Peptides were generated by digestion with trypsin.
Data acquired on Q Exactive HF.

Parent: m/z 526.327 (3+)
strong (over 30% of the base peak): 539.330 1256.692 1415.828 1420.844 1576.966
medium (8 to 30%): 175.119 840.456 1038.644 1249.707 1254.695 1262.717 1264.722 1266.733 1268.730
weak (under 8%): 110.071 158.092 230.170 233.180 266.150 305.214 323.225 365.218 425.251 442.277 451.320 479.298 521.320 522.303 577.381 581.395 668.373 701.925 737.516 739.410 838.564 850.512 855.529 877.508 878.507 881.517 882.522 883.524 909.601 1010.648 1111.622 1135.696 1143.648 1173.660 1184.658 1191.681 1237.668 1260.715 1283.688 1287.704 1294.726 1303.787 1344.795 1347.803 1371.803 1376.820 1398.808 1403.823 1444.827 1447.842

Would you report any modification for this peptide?
Yes, this peptide has a TMTpro tag on the N-terminus and a TMTpro tag on K1.

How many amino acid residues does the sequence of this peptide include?
It has 9 residues.

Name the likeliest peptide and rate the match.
{"[+304.2071]-K[+304.2071]TAEPPAVR": "high"}

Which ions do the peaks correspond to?
y5 539.330, p 1576.966, b4 1038.644, y1 175.119, y8 840.456, b7 1303.787, y5-NH3 522.303, b5 1135.696, b3 909.601, y7 739.410, a4 1010.648, cleaved tag 305.214, b1 737.516, int(PPA) 266.150, b2 838.564, y1-NH3 158.092, y6 668.373, int(PPAV) 365.218, b8++ 701.925, y4-NH3 425.251, y4 442.277

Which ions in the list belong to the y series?
y1, y4, y5, y6, y7 and y8.

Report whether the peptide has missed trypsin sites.
Cleavage did not occur after K1; the total is 1.